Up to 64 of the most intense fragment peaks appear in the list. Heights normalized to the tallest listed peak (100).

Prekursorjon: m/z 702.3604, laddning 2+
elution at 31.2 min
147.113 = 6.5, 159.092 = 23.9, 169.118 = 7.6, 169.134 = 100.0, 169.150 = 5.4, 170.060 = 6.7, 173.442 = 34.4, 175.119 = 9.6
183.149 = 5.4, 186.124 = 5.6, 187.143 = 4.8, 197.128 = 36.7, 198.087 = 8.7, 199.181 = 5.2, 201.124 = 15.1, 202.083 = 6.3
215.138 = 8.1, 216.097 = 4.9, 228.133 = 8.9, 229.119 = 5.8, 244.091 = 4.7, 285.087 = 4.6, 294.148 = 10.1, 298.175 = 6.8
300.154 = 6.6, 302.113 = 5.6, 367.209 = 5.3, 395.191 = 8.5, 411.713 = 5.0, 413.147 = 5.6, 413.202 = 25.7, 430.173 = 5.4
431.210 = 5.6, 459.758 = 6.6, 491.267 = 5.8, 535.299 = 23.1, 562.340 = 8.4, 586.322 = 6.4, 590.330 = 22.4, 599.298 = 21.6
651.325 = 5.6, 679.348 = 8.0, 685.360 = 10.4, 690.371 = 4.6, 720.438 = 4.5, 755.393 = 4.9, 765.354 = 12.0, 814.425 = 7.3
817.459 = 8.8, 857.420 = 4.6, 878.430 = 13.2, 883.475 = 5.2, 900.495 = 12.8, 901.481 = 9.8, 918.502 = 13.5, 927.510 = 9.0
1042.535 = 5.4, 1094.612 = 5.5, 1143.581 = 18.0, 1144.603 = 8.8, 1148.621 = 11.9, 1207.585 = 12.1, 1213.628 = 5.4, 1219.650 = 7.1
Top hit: (+26)-AVTDLLDEM(ox)NIK
Assignment confidence: 0.85
Theoretical neutral mass: 1402.7014 Da; Share of listed intensity explained: 36%; Backbone bonds with an ion: 5 of 11; Order taken from the database: A1-V2, L6-I11
Peaks accounted for: 147.113: y1, 878.430: y7, 1207.585: y10, 197.128: b2, 298.175: b3, 413.202: b4, 586.322: y5-CH4SO, 814.425: y7-CH4SO, 927.510: y8-CH4SO, 1042.535: y9-CH4SO, 1143.581: y10-CH4SO, 395.191: b4-H2O, 169.134: a2

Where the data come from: The sample was prepared from Clostridioides difficile 630. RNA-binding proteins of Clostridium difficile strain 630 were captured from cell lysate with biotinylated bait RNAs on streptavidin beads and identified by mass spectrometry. Protease for the digest: trypsin. For these measurements the instrument was Orbitrap Fusion and fragmentation was done by HCD.